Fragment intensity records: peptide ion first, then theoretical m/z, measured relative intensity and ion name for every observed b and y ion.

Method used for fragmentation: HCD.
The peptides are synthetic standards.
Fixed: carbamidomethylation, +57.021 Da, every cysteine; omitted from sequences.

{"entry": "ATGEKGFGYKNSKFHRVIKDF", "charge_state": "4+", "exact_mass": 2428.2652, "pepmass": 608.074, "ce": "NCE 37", "mz": [166.086, 173.092, 230.114, 244.129, 281.113, 359.156, 409.208, 457.764, 506.956, 522.292, 531.298, 544.273, 561.311, 577.285, 580.318, 595.346, 629.341, 636.667, 638.862, 648.348, 674.362, 691.046, 695.883, 717.060, 748.362, 753.067, 755.403, 759.931, 777.462, 786.750, 841.462, 869.973, 914.521, 943.507, 972.018, 1036.065, 1061.589, 1189.684, 1276.716, 1390.759], "I": [10000, 4199, 300, 1000, 3701, 900, 3501, 800, 700, 500, 1000, 400, 400, 400, 700, 900, 700, 1200, 2300, 1400, 400, 1801, 3201, 400, 1000, 1801, 800, 1700, 1100, 800, 700, 1400, 3101, 800, 3101, 500, 2600, 400, 500, 500], "assignment": ["y1", "b2", "b3", "b5++", "y2", "b4", "y3", "y7++", "y12+++", "y4", "y8++", "b6", "y13+++", "b11++", "y14+++", "y9++", "y15+++", "b17+++", "y10++", "y16+++", "b18+++", "y17+++", "y11++", "b19+++", "b8", "y19+++", "b20+++", "y12++", "y6", "y20+++", "y13++", "y14++", "y7", "y15++", "y16++", "y17++", "y8", "y9", "y10", "y11"]}

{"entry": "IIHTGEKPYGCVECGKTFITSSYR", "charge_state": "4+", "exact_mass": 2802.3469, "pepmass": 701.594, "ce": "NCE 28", "mz": [175.119, 227.175, 364.234, 465.282, 512.246, 551.798, 613.294, 644.310, 651.346, 660.324, 675.645, 678.342, 693.333, 724.846, 726.378, 742.864, 761.358, 774.380, 779.441, 780.365, 814.047, 851.390, 854.395, 859.734, 873.446, 882.906, 897.428, 915.437, 964.438, 974.494, 1012.964, 1170.043, 1319.641], "I": [1600, 1600, 5601, 800, 3201, 800, 10000, 1600, 800, 2000, 3201, 1200, 2000, 1200, 6001, 2000, 800, 1600, 800, 3601, 9199, 1200, 6001, 7998, 6001, 3201, 1200, 1600, 2000, 6001, 3999, 1200, 800], "assignment": ["y1", "b2", "b3", "b4", "y4", "y9++", "y5", "b17+++", "b6", "y11++", "y17+++", "b12++", "b18+++", "y12++", "y6", "b13++", "y19+++", "y13++", "b7", "y20+++", "y21+++", "b15++", "y14++", "y22+++", "y7", "y15++", "y23+++", "b16++", "y16++", "y8", "y17++", "y20++", "y11"]}

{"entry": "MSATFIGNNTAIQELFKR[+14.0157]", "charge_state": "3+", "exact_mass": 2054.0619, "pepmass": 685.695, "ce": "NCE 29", "mz": [189.135, 219.080, 290.117, 317.230, 391.165, 464.298, 509.806, 538.233, 560.330, 577.382, 617.351, 674.373, 702.883, 706.425, 759.425, 832.960, 834.483, 883.483, 919.002, 947.567, 962.518, 1018.604, 1119.652, 1233.695, 1347.738, 1404.759], "I": [800, 1899, 1100, 200, 900, 300, 100, 300, 300, 600, 700, 1600, 10000, 800, 8301, 4800, 2400, 3401, 2600, 1899, 2500, 1500, 800, 500, 200, 1000], "assignment": ["y1", "b2", "b3", "y2", "b4", "y3", "y8++", "b5", "y9++", "y4", "y10++", "y11++", "y12++", "y5", "y13++", "y14++", "y6", "y15++", "y16++", "y7", "y17++", "y8", "y9", "y10", "y11", "y12"]}

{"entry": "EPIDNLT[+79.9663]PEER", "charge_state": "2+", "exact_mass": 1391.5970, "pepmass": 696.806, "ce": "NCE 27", "mz": [175.119, 304.162, 469.703, 530.257, 583.758, 632.284, 711.271, 824.355, 938.398, 1053.425, 1166.509], "I": [1500, 1801, 700, 10000, 1000, 1100, 3799, 2600, 2900, 3101, 1000], "assignment": ["y1", "y2", "y7++", "y4", "y9++", "y10++", "y5", "y6", "y7", "y8", "y9"]}